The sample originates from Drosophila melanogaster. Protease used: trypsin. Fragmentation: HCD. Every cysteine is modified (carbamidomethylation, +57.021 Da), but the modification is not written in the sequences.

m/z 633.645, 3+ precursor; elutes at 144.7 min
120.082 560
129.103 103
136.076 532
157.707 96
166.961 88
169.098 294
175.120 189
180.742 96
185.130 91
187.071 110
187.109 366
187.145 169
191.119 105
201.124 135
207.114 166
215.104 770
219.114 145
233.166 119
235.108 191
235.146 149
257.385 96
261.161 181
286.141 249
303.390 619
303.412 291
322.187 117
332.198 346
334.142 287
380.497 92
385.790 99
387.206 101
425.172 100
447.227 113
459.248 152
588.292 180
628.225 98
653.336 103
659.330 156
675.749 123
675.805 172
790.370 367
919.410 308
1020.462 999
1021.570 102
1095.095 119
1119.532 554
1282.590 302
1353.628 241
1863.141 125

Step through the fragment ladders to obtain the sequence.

The precursor ion (m/z 633.645, charge 3+) has a neutral mass of 1897.913 Da.

The y series is read from the C-terminus and starts from water plus a proton (19.018):
y1 175.120: +156.102 = R
y2 322.187: +147.067 = F
y3 459.248: +137.061 = H
y4 588.292: +129.044 = E
y5 659.330: +71.038 = A
y6 790.370: +131.040 = M
y7 919.410: +129.040 = E
y8 1020.462: +101.052 = T
y9 1119.532: +99.070 = V
y10 1282.590: +163.058 = Y
y11 1353.628: +71.038 = A
Last y ion to whole peptide (MH+): 545.29 = a gap of unknown composition

b ladder, read from the N-terminal end, beginning with a proton (1.007):
b2 215.104: +214.097 = possibly D + V
b3 286.141: +71.037 = A

Between the cleavages of b 286.141 and y 1353.628, by the precursor mass: 260.16 = possibly F + L/I

Result: [gap 214.097]A[gap 260.16]AYVTEMAEHFR, incomplete where a mass is shown.

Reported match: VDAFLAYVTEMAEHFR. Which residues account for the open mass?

Gap 214.097 -> VD (214.095)
Gap 260.16 -> FL (260.152)
Peptide mass: 1897.903 Da (calculated).

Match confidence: secure
Fragment matches: 120.082 imm. F; 136.076 imm. Y; 175.120 y1; 185.130 internal-LA; 187.071 internal-DA; 187.109 a2; 191.119 internal-AF-CO; 201.124 internal-VT; 207.114 internal-AY-CO; 215.104 b2; 219.114 internal-AF; 233.166 internal-FL-CO; 235.108 internal-AY; 261.161 internal-FL; 286.141 b3; 322.187 y2; 332.198 internal-AFL; 334.142 internal-DAF; 447.227 internal-DAFL; 459.248 y3; 588.292 y4; 659.330 y5; 790.370 y6; 919.410 y7; 1020.462 y8; 1119.532 y9; 1282.590 y10; 1353.628 y11